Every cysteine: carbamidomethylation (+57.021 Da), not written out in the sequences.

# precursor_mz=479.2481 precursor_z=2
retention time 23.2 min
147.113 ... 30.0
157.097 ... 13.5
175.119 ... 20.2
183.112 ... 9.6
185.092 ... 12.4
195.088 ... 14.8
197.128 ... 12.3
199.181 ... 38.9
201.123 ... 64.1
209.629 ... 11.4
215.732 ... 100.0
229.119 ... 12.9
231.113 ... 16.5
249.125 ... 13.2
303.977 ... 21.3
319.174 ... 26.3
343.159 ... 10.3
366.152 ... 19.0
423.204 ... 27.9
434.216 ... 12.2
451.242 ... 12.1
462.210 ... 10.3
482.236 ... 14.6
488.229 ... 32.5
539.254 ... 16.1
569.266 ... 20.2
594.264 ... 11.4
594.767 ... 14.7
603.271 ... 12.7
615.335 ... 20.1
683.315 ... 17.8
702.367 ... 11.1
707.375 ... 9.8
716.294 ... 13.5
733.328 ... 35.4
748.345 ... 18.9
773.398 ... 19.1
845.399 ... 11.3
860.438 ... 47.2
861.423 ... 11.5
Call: PSASPEEIK (99%)
Elemental formula: C41H68N10O16 | Calculated monoisotopic mass: 956.4815 Da | Error: +0.2 ppm | Intensity explained: 19% | Bond coverage: 5 of 8 | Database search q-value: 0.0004 | Protein: DnaJ heat shock protein family (Hsp40) member A4 (DNAJA4, F1N6Q0) | Location: 197-205 | Species: Bos taurus | Measured neutral mass: 956.482 Da
Ions assigned:
147.113  y1
157.097  a2
185.092  b2
343.159  b4
615.335  y5
702.367  y6
773.398  y7
860.438  y8

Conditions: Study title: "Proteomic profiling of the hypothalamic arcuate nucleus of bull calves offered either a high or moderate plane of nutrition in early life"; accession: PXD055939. Sample source (organism): Bos taurus. Sample conditions: material: hypothalamic arcuate nucleus. Digested with trypsin. Measured on Q Exactive HF (HCD).